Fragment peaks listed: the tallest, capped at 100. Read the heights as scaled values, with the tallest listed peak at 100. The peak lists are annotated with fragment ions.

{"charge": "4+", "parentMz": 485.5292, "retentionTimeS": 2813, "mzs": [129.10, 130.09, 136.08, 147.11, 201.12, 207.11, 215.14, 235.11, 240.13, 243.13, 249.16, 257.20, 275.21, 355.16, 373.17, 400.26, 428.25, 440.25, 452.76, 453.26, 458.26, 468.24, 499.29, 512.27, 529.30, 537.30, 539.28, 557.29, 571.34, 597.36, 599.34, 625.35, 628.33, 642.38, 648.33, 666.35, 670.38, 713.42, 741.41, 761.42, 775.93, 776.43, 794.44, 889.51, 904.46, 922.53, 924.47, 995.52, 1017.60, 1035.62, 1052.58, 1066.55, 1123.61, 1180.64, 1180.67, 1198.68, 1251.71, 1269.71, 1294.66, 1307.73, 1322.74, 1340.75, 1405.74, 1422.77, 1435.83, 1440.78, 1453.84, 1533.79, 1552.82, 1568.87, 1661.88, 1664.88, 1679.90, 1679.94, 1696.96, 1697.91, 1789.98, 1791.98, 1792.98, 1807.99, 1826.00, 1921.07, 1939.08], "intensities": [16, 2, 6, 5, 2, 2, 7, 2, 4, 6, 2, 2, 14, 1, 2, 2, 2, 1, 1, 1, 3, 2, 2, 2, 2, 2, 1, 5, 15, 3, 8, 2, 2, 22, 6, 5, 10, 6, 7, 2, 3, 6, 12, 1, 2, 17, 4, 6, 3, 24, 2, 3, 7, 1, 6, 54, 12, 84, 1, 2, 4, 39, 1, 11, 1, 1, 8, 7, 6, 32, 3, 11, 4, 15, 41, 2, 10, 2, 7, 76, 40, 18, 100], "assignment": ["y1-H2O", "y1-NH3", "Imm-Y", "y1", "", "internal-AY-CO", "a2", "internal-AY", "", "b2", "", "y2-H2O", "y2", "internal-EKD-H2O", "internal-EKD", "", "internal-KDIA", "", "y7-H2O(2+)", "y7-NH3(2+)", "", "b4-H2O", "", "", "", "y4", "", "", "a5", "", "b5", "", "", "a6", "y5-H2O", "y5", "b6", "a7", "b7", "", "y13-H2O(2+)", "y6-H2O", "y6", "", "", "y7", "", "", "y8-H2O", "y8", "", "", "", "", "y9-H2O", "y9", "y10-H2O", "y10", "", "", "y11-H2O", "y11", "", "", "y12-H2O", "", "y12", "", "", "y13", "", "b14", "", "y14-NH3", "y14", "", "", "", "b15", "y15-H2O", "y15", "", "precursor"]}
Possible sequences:
#1 IEKDIAAYIKKEFDKK (confidence 99%)
Monoisotopic mass: 1938.0826 Da | Precursor error: +2.6 ppm | Bond coverage: 14 of 15 | Protein match: Dynein light chain 2, cytoplasmic (DYNLL2, Q3MHR3) | Location: 34-49 | Neutral mass: 1938.088 Da | Stretches of unproven order: F13-D14

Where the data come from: Sample species: Bos taurus. Which protease was used? None; the peptides were measured undigested.